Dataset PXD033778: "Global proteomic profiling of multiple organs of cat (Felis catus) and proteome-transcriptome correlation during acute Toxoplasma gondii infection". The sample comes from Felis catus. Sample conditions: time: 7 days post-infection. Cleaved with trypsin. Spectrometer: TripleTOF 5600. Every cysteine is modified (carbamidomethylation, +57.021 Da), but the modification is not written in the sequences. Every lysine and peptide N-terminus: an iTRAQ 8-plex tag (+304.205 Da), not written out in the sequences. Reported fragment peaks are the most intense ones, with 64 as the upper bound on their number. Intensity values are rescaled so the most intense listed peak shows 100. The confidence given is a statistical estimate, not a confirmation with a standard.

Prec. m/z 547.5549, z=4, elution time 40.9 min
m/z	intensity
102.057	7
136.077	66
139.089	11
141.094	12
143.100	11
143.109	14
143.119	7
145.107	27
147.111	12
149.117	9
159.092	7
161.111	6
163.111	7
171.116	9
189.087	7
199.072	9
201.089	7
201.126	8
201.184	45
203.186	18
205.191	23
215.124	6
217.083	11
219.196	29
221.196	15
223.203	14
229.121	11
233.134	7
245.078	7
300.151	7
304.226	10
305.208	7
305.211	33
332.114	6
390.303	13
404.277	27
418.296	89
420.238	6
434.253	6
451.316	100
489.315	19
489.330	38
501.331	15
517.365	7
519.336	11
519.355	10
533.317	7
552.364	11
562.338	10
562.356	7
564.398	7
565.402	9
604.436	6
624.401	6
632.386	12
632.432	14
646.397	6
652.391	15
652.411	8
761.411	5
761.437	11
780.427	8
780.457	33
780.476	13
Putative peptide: IAYQLAVEAESEQK
ID confidence: good
PTMs: only the fixed ones
Matched intensity: 40%
Bond coverage: 5 of 13
From protein: Coatomer subunit beta' (COPB2, A0ABI7XSD1)
Protein positions: 656-669
Fragment matches: [(136.077, "Y immonium"), (305.211, "cleaved tag"), (390.303, "a1"), (418.296, "b1"), (451.316, "y1"), (489.330, "b2"), (562.356, "y2-NH3"), (624.401, "a3"), (652.391, "b3"), (780.457, "b4")]